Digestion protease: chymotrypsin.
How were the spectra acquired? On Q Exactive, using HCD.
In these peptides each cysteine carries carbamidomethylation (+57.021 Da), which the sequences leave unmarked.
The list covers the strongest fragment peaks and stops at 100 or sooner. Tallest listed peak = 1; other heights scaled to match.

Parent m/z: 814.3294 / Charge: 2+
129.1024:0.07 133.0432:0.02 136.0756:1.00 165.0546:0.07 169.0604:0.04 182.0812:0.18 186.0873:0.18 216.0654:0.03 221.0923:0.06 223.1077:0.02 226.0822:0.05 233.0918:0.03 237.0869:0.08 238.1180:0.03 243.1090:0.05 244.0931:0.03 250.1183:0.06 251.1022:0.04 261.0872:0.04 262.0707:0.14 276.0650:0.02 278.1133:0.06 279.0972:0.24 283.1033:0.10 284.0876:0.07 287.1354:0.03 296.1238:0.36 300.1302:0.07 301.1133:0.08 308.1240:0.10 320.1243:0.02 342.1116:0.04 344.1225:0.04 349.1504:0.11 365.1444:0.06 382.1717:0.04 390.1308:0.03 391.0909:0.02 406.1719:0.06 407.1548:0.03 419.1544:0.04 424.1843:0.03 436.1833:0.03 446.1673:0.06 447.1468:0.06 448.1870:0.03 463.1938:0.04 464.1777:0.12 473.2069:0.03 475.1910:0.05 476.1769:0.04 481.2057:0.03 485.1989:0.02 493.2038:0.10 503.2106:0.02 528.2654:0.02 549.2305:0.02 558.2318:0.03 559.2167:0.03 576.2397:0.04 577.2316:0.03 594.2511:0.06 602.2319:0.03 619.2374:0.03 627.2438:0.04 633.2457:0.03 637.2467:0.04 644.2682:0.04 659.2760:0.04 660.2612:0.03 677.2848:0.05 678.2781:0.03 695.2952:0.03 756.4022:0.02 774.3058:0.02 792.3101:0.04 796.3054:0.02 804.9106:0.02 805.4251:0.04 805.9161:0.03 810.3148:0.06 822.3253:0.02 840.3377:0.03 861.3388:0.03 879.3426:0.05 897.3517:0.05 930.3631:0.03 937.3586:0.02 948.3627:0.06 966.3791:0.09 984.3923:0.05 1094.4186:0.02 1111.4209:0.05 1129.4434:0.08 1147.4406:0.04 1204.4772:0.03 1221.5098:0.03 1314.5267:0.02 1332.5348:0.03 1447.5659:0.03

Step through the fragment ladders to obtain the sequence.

The neutral mass is 1626.644 Da for the 2+ precursor at m/z 814.3294.

In the y series, reading runs from the C-terminus and begins at water plus a proton (19.018):
y1 182.0812: +163.0634 = Y
y2 296.1238: +114.0426 = N
y3 424.1843: +128.0605 = Q
y4 481.2057: +57.0214 = G
y5 644.2682: +163.0625 = Y
End of the y ladder to MH+: 983.38 = a gap (residues unknown)

For the b series, read from the N-terminus and start from a proton (1.007):
b ion 308.1240: +307.1167 = a gap (could be C(+57.02) + F, in either order)
b ion 365.1444: +57.0204 = G
b ion 493.2038: +128.0594 = Q
b ion 594.2511: +101.0473 = T
b ion 695.2952: +101.0441 = T
b ion 810.3148: +115.0196 = D
b ion 897.3517: +87.0369 = S
b ion 984.3923: +87.0406 = S
b ion 1147.4406: +163.0483 = Y
b ion 1204.4772: +57.0366 = G
b ion 1332.5348: +128.0576 = Q
How far from the last b ion to MH+ minus water? 277.11 = a gap (could be N + Y, in either order)

Result: [gap 307.1167]GQTTDSSYGQNY, incomplete where a mass is shown.

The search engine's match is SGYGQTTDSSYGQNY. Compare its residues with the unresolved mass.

The gap of 307.1167 is SGY, calculated 307.117.
Peptide mass: 1626.643 Da (calculated).

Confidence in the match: firm
Fragment assignments: 136.0756 is Imm-Y; 182.0812 is y_1; 186.0873 is GQ internal; 221.0923 is GY internal; 223.1077 is SY-CO internal; 233.0918 is SY-H2O internal; 243.1090 is QN internal; 251.1022 is SY internal; 278.1133 is y_2-H2O; 279.0972 is y_2-NH3; 287.1354 is GQT internal; 296.1238 is y_2; 300.1302 is GQN internal; 308.1240 is b_3; 349.1504 is YGQ internal; 365.1444 is b_4; 406.1719 is y_3-H2O; 407.1548 is y_3-NH3; 424.1843 is y_3; 436.1833 is SYGQ internal; 463.1938 is y_4-H2O; 464.1777 is y_4-NH3; 475.1910 is b_5-H2O; 476.1769 is b_5-NH3; 481.2057 is y_4; 493.2038 is b_5; 576.2397 is b_6-H2O; 577.2316 is b_6-NH3; 594.2511 is b_6; 627.2438 is y_5-NH3; 644.2682 is y_5; 677.2848 is b_7-H2O; 678.2781 is b_7-NH3; 695.2952 is b_7; 792.3101 is b_8-H2O; 810.3148 is b_8; 879.3426 is b_9-H2O; 897.3517 is b_9; 966.3791 is b_10-H2O; 984.3923 is b_10; 1129.4434 is b_11-H2O; 1147.4406 is b_11; 1204.4772 is b_12; 1314.5267 is b_13-H2O; 1332.5348 is b_13